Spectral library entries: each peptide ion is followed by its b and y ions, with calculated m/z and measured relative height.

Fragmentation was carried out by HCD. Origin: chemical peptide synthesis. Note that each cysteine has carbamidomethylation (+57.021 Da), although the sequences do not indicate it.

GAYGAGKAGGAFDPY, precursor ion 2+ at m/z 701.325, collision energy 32
182.081 5 y1
279.134 100 y2
292.129 3 b3
349.151 4 b4
394.161 10 y3
420.188 4 b5
605.304 3 b7
676.341 7 b8
733.363 4 b9
790.384 1 b10
861.421 4 b11
982.463 3 y10
1008.490 3 b12
1053.500 2 y11
1110.521 3 y12
1123.517 19 b13

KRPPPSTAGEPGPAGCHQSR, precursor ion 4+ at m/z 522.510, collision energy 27
240.158 3 b4²⁺
285.203 3 b2
288.684 2 b5²⁺
332.200 3 b6²⁺
356.166 18 y10³⁺
382.724 6 b7²⁺
418.243 12 b8²⁺
446.754 5 b9²⁺
456.709 9 y8²⁺
485.220 7 y9²⁺
511.275 28 b10²⁺
533.746 100 y10²⁺
569.262 2 y17³⁺
588.312 3 b12²⁺
598.267 2 y11²⁺
601.613 4 y18³⁺
626.778 20 y12²⁺
662.297 11 y13²⁺
663.394 3 b6
712.820 3 y14²⁺
744.321 5 y6
756.336 2 y15²⁺
764.441 2 b7
892.500 2 b9
912.410 3 y8
1021.543 4 b10
1066.485 2 y10

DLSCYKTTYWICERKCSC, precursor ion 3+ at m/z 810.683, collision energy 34
179.048 91 y1
229.118 100 b2
266.081 35 y2
316.150 23 b3
355.657 10 y5²⁺
420.179 4 y6²⁺
426.111 15 y3
476.181 6 b4
500.194 22 y7²⁺
554.206 13 y4
556.736 20 y8²⁺
639.244 5 b5
649.776 20 y9²⁺
659.792 3 b10²⁺
710.307 22 y5
731.307 15 y10²⁺
767.339 6 b6
781.831 16 y11²⁺
832.355 38 y12²⁺
839.350 33 y6
868.387 9 b7
896.402 35 y13²⁺
969.435 15 b8
977.934 24 y14²⁺
999.380 100 y7
1002.969 3 b15²⁺
1057.949 13 y15²⁺
1101.465 21 y16²⁺
1112.465 55 y8
1132.498 11 b9
1298.544 22 y9
1318.577 4 b10
1461.607 4 y10

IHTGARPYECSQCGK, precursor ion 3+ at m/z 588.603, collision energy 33
147.113 5 y1
204.134 11 y2
251.150 48 b2
352.198 4 b3
364.165 13 y3
492.223 1 y4
579.255 3 y5
642.777 1 y10²⁺
678.295 2 y11²⁺
706.806 26 y12²⁺
739.286 4 y6
757.330 100 y13²⁺
825.859 6 y14²⁺
868.329 2 y7
1128.445 4 y9

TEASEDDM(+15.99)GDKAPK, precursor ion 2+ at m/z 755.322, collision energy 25
231.098 31 b2
244.166 52 y2
302.135 19 b3
315.203 16 y3
389.167 7 b4
443.298 28 y4
518.209 3 b5
561.243 3 y10²⁺
604.759 29 y11²⁺
615.346 5 y6
633.236 15 b6
633.743 2 b12²⁺
640.277 100 y12²⁺
704.798 8 y13²⁺
748.263 20 b7
762.381 27 y7
877.408 20 y8
992.435 21 y9
1067.347 16 b10
1121.478 11 y10
1195.442 10 b11
1208.510 19 y11
1266.479 38 b12
1279.547 19 y12

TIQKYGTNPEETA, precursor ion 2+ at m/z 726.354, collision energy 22
191.103 52 y2
215.139 52 b2
320.145 16 y3
343.198 31 b3
449.188 1 y4
453.738 2 b8²⁺
471.293 11 b4
502.264 3 b9²⁺
546.241 100 y5
566.785 28 b10²⁺
619.288 80 y11²⁺
631.307 74 b11²⁺
634.356 18 b5
660.284 13 y6
675.830 4 y12²⁺
681.830 61 b12²⁺
691.377 8 b6
761.331 4 y7
792.425 15 b7
818.353 11 y8
906.468 74 b8
981.416 17 y9
1003.521 2 b9
1109.511 22 y10
1132.563 24 b10
1237.570 34 y11
1261.606 30 b11

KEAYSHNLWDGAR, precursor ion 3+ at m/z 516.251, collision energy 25
175.119 10 y1
258.145 4 b2
302.646 2 y5²⁺
303.178 42 y3
329.182 2 b3
358.672 34 b6²⁺
415.693 100 b7²⁺
418.204 41 y4
472.235 67 b8²⁺
484.738 9 y8²⁺
492.245 4 b4
528.255 12 y9²⁺
565.275 12 b9²⁺
579.277 5 b5
604.284 91 y5
609.786 11 y10²⁺
622.788 18 b10²⁺
645.305 54 y11²⁺
651.299 2 b11²⁺
686.818 3 b12²⁺
709.826 94 y12²⁺
716.336 12 b6
717.368 38 y6
830.379 3 b7
831.411 25 y7
943.463 3 b8
1055.502 1 y9

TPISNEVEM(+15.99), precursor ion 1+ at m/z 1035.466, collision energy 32
166.053 24 y1
199.108 22 b2
295.096 32 y2
312.192 31 b3
394.164 14 y3
399.224 23 b4
513.267 26 b5
637.250 3 y5
642.309 100 b6
741.378 36 b7
870.420 23 b8
934.419 4 y8

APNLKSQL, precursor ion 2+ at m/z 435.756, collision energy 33
132.102 20 y1
169.097 20 b2
260.160 4 y2
283.140 9 b3
347.193 9 y3
396.224 11 b4
400.237 100 y7²⁺
475.287 36 y4
524.319 2 b5
588.372 28 y5
611.351 3 b6
702.414 45 y6
739.410 3 b7
799.467 6 y7

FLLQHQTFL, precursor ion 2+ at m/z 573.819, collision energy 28
132.102 62 y1
261.160 70 b2
279.170 60 y2
443.743 21 y7²⁺
645.336 27 y5
767.420 23 b6
868.468 100 b7
886.478 90 y7
999.562 29 y8
1015.536 35 b8